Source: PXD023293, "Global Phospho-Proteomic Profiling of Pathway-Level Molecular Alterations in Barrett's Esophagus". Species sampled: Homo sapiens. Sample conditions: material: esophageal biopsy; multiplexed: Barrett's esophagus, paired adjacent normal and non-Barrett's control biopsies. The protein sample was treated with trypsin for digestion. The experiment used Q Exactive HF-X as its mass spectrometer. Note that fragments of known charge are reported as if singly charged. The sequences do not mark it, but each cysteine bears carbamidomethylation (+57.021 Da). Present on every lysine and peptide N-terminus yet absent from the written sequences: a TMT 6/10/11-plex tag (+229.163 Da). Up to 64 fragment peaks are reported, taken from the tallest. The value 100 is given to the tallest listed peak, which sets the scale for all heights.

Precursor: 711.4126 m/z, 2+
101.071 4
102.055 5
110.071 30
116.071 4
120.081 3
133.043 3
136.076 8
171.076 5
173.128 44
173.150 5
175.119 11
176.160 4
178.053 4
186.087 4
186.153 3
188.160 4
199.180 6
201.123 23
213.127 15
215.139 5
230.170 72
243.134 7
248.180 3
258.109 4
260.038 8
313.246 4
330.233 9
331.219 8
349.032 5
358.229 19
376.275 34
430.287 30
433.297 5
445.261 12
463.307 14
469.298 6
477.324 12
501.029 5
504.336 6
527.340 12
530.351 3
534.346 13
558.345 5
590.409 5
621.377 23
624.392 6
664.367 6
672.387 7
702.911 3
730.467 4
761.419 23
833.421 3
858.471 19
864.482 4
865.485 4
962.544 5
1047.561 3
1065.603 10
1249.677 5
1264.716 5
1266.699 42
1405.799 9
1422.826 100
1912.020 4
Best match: QSLNCLTK (probable)
Precursor mass error: -0.5 ppm
Matched intensity: 25%
Bond coverage: 7 of 7
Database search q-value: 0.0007
Protein match: Glutathione S-transferase LANCL1 (LANCL1, O43813)
Location: 94-101
Neutral mass: 1420.811 Da
Order not fixed by the main ion series: none
Annotated peaks:
230.170	intact tag
376.275	y1
358.229	b1
477.324	y2
445.261	b2
330.233	a1
672.387	b4
590.409	y3
558.345	b3
101.071	Imm-Q
864.482	y5
530.351	a3
133.043	Imm-C(cam)
1047.561	y7-NH3